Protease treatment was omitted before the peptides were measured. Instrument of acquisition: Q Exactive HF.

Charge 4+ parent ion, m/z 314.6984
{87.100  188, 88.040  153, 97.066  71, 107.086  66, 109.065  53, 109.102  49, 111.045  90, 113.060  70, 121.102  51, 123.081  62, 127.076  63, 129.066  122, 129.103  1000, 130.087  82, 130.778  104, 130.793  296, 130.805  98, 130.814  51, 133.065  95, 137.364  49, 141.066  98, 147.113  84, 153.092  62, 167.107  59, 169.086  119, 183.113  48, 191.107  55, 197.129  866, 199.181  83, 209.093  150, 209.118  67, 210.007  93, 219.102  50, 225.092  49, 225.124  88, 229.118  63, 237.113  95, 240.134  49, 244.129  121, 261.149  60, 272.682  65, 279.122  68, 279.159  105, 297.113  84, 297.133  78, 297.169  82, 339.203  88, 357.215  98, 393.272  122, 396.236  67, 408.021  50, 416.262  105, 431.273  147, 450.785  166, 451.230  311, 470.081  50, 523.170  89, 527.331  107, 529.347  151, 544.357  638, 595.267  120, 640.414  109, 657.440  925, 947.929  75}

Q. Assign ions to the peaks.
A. [(147.113, "y1 +K"), (431.273, "y3 +RQ"), (544.357, "y4 +L"), (272.682, "y4^2+"), (657.440, "y5 +I"), (393.272, "y6^2+ +K"), (450.785, "y7^2+ +D"), (129.103, "y1-H2O"), (130.087, "y1-NH3"), (527.331, "y4-NH3"), (640.414, "y5-NH3"), (225.124, "b2-H2O"), (357.215, "internal LDK"), (88.040, "imm D")]

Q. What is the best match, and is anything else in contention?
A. ELLDKILRQK
Probability: 99%